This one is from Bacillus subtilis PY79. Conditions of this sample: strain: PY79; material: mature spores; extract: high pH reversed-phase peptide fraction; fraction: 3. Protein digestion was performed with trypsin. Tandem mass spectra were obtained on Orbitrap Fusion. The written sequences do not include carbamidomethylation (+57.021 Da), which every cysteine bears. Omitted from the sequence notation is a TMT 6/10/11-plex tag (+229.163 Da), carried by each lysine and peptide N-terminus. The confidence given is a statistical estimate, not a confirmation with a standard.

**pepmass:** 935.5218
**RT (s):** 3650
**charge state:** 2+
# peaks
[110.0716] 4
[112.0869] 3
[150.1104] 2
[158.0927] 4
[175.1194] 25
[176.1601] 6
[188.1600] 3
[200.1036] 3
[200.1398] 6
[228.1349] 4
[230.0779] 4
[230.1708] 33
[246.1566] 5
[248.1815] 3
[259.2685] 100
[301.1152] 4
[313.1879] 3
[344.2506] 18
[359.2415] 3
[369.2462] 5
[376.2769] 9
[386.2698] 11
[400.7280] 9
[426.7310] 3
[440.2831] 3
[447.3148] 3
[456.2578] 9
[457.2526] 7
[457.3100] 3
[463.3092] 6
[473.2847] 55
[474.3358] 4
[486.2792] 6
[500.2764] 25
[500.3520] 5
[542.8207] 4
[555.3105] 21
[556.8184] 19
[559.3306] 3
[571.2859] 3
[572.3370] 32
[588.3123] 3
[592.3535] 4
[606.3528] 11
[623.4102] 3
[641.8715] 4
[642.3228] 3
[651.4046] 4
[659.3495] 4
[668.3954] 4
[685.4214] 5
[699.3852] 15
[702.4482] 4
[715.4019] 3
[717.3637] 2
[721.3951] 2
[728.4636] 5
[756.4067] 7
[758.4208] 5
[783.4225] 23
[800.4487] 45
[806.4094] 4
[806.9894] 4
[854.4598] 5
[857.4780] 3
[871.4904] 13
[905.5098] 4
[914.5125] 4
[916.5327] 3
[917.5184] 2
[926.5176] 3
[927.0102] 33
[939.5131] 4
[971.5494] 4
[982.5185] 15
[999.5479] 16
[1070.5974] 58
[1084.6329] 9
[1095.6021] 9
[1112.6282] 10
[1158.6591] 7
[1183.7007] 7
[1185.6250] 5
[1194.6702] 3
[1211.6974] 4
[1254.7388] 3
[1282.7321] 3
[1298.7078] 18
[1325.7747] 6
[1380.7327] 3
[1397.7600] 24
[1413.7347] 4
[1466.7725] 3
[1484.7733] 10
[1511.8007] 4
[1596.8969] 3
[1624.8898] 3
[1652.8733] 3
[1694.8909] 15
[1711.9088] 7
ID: RADLDAQLVADNIAR, 99%
Formula: C76[13C]4H137N24[15N]O26 | Calculated monoisotopic mass: 1869.0271 Da | Mass error: +1.0 ppm | Intensity explained: 70% | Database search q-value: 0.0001 | Protein match: Small ribosomal subunit protein uS3 (rpsC, P21465) | Protein positions: 107-121 | Protein's organism: Bacillus subtilis | Precursor neutral mass: 1869.029 Da | Stretches of unproven order: none
Labelled peaks: {"112.09": "Imm-R-NH3", "158.09": "y1-NH3", "175.12": "y1", "200.10": "internal-AQ", "200.14": "internal-NI-CO", "228.13": "internal-NI", "230.08": "internal-DN", "230.17": "whole tag", "246.16": "y2", "301.12": "internal-ADN", "313.19": "internal-AQL", "359.24": "y3", "386.27": "b1", "440.28": "b2-NH3", "456.26": "y4-NH3", "457.31": "b2", "473.28": "y4", "500.28": "b7^2", "555.31": "b3-NH3", "556.82": "b8^2", "571.29": "y5-NH3", "572.34": "b3", "588.31": "y5", "606.35": "b9^2", "641.87": "b10^2", "642.32": "y6-NH3", "659.35": "y6", "668.40": "b4-NH3", "685.42": "b4", "699.39": "b11^2", "756.41": "b12^2", "758.42": "y7", "783.42": "b5-NH3", "800.45": "b5", "854.46": "b6-NH3", "871.49": "b6", "926.52": "precursor-H2O^2", "927.01": "precursor-NH3^2", "971.55": "a7", "982.52": "b7-NH3", "999.55": "b7", "1070.60": "y10", "1084.63": "a8", "1095.60": "b8-NH3", "1112.63": "b8", "1183.70": "a9", "1185.63": "y11", "1194.67": "b9-NH3", "1211.70": "b9", "1254.74": "a10", "1282.73": "b10", "1298.71": "y12", "1380.73": "b11-NH3", "1397.76": "b11", "1413.73": "y13", "1466.77": "y14-H2O", "1484.77": "y14", "1511.80": "b12", "1596.90": "a13", "1624.89": "b13"}